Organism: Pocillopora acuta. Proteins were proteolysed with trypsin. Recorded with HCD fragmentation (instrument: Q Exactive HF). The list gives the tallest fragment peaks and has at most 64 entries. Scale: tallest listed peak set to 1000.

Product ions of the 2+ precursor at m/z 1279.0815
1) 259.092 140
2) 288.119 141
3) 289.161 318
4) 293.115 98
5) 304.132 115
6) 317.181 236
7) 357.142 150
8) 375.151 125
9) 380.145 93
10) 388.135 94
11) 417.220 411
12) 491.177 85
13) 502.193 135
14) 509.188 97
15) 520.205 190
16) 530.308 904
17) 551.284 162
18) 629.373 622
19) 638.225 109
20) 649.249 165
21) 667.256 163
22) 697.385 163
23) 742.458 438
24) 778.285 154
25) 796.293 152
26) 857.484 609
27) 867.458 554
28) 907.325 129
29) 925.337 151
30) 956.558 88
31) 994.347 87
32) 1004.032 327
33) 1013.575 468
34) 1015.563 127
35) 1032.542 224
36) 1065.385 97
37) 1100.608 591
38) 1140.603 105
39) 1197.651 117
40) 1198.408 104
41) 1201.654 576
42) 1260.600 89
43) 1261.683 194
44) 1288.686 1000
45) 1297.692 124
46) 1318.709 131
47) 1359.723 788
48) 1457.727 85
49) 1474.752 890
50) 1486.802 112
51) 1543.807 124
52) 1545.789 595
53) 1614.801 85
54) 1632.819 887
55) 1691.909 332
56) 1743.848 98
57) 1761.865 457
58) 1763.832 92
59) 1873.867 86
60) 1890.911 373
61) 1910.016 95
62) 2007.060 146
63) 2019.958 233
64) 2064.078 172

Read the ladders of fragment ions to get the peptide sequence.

A precursor at m/z 1279.0815 with charge 2+ means a neutral mass of 2556.148 Da.

y series (read from the C-terminus; start 19.018, water plus a proton):
y2 289.161: +270.143 = possibly N + R (order not shown)
y3 417.220: +128.059 = Q
y4 530.308: +113.088 = L/I
y5 629.373: +99.065 = V
y6 742.458: +113.085 = L/I
y7 857.484: +115.026 = D
y8 956.558: +99.074 = V
y9 1013.575: +57.017 = G
y10 1100.608: +87.033 = S
y11 1201.654: +101.046 = T
y12 1288.686: +87.032 = S
y13 1359.723: +71.037 = A
y14 1474.752: +115.029 = D
y15 1545.789: +71.037 = A
y16 1632.819: +87.030 = S
y17 1761.865: +129.046 = E
y18 1890.911: +129.046 = E
y19 2019.958: +129.047 = E
Beyond the last y ion, up to the whole peptide (MH+): 537.20 = a gap that this step does not resolve

In the b series, reading runs from the N-terminus and begins at a proton (1.007):
b? 288.119: +287.112 = possibly T + W (order not shown)
b? 375.151: +87.032 = S
b? 667.256: +292.105 = possibly E + Y (order not shown)
b? 796.293: +129.037 = E
b? 925.337: +129.044 = E

From b 375.151, y 2019.958 and the neutral mass: 163.05 = Y

Partial sequence: <287.112>SYEEESADASTSGVDLVLQ<270.143>. I and L are not distinguished.

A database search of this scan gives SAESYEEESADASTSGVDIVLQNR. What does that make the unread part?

SAE weighs 287.112, for the gap of 287.112.
NR weighs 270.144, for the gap of 270.143.
The whole peptide comes to 2556.146 Da, against 2556.148 measured.

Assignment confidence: secure
Ions assigned:
1288.686,y12
530.308,y4
1474.752,y14
1632.819,y16
1359.723,y13
629.373,y5
857.484,y7
1545.789,y15
1100.608,y10
1201.654,y11
1013.575,y9
1761.865,y17
742.458,y6
417.220,y3
1890.911,y18
289.161,y2
2019.958,y19
520.205,b5-H2O
649.249,b6-H2O
667.256,b6
778.285,b7-H2O
796.293,b7
925.337,b8
357.142,b4-H2O
288.119,b3
259.092,EE internal
907.325,b8-H2O
375.151,b4
1743.848,y17-H2O
293.115,YE internal
509.188,ESYE internal
388.135,EEE internal
380.145,ESY internal
956.558,y8
1873.867,y18-NH3
1457.727,y14-NH3
1614.801,y16-H2O